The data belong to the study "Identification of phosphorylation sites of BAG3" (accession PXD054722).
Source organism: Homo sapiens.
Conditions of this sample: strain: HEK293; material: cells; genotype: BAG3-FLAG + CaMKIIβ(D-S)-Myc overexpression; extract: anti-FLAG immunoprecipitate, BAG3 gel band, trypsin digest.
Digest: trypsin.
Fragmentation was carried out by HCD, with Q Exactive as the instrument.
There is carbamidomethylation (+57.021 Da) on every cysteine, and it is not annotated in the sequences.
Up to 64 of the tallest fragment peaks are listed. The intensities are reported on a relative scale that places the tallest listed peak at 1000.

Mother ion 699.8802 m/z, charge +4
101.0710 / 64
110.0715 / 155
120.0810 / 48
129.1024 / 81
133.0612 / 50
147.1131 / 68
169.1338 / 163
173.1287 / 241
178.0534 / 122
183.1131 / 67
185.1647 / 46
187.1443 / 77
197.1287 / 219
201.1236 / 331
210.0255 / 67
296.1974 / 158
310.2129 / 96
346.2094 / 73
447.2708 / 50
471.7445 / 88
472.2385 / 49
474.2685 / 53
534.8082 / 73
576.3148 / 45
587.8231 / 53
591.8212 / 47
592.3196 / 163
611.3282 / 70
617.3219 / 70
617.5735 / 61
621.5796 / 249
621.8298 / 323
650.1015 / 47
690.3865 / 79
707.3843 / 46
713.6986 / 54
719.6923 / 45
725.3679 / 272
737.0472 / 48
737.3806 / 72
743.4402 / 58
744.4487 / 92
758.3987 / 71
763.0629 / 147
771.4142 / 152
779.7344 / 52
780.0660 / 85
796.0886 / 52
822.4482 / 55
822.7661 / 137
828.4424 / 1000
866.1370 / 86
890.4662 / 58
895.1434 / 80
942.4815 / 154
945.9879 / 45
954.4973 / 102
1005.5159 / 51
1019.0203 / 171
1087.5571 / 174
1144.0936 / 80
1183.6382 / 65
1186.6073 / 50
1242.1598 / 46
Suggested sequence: ISIPVIHEQNVTRPAAQPSFHQAQK
Chance of being right: 99%
Mods: none | Formula: C124H198N38O36 | Theoretical neutral mass: 2795.4831 Da | Mass error: +3.1 ppm | Explained intensity: 71% | Backbone bonds with an ion: 15 of 24 | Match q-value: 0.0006 | From protein: BAG family molecular chaperone regulator 3 (BAG3, O95817) | Position in protein: 206-230
Annotated peaks: {"101.0710": "immonium Q", "110.0715": "immonium H", "120.0810": "immonium F", "129.1024": "y(1)-H2O", "147.1131": "y(1)", "169.1338": "internal PV-CO", "173.1287": "a(2)", "183.1131": "b(2)-H2O", "197.1287": "internal PV", "201.1236": "b(2)", "296.1974": "b(3)-H2O", "310.2129": "internal IPV", "346.2094": "y(3)", "447.2708": "internal PVIH", "471.7445": "y(8)^2", "474.2685": "y(4)", "576.3148": "internal PVIHE", "611.3282": "y(5)", "621.5796": "y(22)^4", "621.8298": "y(22)^4 13C", "725.3679": "y(19)^3", "758.3987": "y(6)", "763.0629": "y(20)^3", "796.0886": "y(21)^3", "828.4424": "y(22)^3", "866.1370": "y(23)^3", "890.4662": "y(16)^2", "895.1434": "y(24)^3", "942.4815": "y(8)", "945.9879": "y(17)-NH3^2", "954.4973": "y(17)^2", "1019.0203": "y(18)^2", "1087.5571": "y(19)^2", "1144.0936": "y(20)^2", "1242.1598": "y(22)^2"}